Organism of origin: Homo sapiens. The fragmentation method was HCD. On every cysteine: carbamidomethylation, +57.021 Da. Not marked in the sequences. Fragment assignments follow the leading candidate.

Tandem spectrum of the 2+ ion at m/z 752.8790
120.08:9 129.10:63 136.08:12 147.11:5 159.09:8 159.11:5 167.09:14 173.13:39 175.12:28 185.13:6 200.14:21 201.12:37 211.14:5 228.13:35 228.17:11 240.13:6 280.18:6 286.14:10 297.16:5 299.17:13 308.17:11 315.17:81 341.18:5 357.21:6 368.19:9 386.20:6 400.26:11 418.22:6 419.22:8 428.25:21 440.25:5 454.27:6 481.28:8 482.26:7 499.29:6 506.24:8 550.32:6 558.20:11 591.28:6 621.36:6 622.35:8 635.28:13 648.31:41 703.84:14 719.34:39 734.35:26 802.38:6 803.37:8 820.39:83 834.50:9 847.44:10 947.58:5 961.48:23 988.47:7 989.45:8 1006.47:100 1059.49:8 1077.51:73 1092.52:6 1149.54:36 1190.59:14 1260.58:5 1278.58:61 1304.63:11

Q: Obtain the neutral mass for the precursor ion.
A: 1503.743 Da, obtained as 2 × (m/z − 1.00728).

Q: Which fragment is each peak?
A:
- 175.12: y1 +R
- 591.28: y5
- 648.31: y6 +G
- 719.34: y7 +A
- 820.39: y8 +T
- 1006.47: y9 +W
- 1077.51: y10 +A
- 1190.59: y11 +L
- 1304.63: y12 +N
- 201.12: b2 +SI
- 315.17: b3 +N
- 428.25: b4 +L
- 499.29: b5 +A
- 802.38: y8-H2O
- 803.37: y8-NH3
- 988.47: y9-H2O
- 989.45: y9-NH3
- 1059.49: y10-H2O
- 297.16: b3-H2O
- 481.28: b5-H2O
- 482.26: b5-NH3
- 173.13: a2
- 400.26: a4
- 185.13: int. LA
- 200.14: int. IN-CO
- 228.13: int. IN
- 299.17: int. NLA
- 159.09: Imm-W

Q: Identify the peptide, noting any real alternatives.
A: SINLAWTAGSNNTR (confidence 0.99)

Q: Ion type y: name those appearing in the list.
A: y1, y5, y6, y7, y8, y9, y10, y11 and y12.

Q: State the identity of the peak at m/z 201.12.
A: m/z 201.12 = b2; the first 2 residues (SI), charge 1+.

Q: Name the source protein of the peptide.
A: Non-selective voltage-gated ion channel VDAC3 (VDAC3, Q9Y277), residues 205 to 218.